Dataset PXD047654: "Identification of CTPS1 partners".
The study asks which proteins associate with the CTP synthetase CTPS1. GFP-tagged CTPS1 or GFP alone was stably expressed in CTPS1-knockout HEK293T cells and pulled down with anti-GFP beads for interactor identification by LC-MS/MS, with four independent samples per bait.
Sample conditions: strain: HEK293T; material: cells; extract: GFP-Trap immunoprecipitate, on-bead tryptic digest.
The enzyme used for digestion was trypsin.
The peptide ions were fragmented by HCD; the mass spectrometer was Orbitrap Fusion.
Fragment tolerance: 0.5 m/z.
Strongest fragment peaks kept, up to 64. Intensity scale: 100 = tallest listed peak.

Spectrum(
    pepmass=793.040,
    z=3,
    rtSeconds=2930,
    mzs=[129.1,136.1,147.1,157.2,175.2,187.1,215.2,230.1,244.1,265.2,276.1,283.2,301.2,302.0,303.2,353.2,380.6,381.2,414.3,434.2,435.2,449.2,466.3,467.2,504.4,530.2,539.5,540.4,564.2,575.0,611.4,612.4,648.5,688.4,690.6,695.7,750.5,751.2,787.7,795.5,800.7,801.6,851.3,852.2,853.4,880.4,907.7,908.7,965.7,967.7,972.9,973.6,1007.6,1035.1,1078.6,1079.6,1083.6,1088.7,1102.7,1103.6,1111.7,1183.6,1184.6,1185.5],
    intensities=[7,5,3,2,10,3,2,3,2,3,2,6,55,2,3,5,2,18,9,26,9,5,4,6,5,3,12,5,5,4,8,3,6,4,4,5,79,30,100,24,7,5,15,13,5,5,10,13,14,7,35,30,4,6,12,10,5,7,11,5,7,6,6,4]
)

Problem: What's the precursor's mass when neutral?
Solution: The neutral mass is 2376.098 Da, from (m/z − 1.00728) × 3.

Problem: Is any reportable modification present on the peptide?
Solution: Negative.

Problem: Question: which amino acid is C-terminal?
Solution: R, that is, arginine.

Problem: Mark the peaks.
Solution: 175.2 [y1]; 303.2 [y3]; 434.2 [y4]; 353.2 [y6 2+]; 907.7 [y17 2+]; 449.2 [b3]; 564.2 [b4]; 1007.6 [b9]; 504.4 [b9 2+]; 1078.6 [b10]; 539.5 [b10 2+]; 972.9 [b17 2+]; 157.2 [y1-H2O]; 688.4 [y6-NH3]; 265.2 [a2]; 851.3 [y16 2+ or y7-NH3]; 136.1 [immonium Y]; 435.2 [y4 13C]

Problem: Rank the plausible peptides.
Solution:
#1 EYRDLTTAGAVTQCYRDMGAR	confident

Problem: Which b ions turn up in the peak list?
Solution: b3, b4, b9, b10 and b17.

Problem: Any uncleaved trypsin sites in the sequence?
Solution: Yes; the enzyme missed 2, after R3 and R16.

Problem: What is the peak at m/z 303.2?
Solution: m/z 303.2 is due to y3, that is, the last 3 residues (GAR), charge 1+.